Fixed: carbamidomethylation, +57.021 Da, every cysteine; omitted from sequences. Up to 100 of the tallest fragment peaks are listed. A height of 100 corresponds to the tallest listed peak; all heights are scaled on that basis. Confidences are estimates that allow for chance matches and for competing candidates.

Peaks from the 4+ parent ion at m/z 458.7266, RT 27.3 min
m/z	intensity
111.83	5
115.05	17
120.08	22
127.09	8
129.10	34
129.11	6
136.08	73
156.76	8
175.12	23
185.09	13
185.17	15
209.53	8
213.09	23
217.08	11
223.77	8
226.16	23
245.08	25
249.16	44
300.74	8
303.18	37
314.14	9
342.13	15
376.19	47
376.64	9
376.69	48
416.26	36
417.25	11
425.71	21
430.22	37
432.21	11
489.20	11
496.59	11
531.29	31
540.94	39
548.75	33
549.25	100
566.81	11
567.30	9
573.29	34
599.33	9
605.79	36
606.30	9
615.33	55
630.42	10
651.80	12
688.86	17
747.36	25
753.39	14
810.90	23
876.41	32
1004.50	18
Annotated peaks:
b2 115.05
imm. F 120.08
y1 175.12
y2 303.18
int. PDE 342.13
y3 416.26
y14^4 430.22
int. PDEF 489.20
y4 531.29
y13^3 540.94
y9^2 566.81
y14^3 573.29
y10^2 615.33
y11^2 688.86
y6 747.36
y12^2 753.39
y13^2 810.90
y7 876.41
y8 1004.50
Peptide call: GGPDEFPKKESEDLQR (confidence 0.99)
Modified residues: none | Share of listed intensity explained: 42% | Protein's organism: Toxoplasma gondii | Neutral mass: 1830.877 Da | Residues the ladder does not order: S11-E12

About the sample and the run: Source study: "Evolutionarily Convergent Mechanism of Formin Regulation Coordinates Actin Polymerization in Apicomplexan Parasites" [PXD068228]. The biological material was derived from Toxoplasma gondii ME49. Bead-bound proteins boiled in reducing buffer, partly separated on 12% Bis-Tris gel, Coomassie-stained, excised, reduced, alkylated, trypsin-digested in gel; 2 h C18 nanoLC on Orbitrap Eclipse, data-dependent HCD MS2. Conditions of this sample: strain: ME49; extract: in-gel tryptic digest. Enzyme: trypsin. Acquired on Orbitrap Eclipse.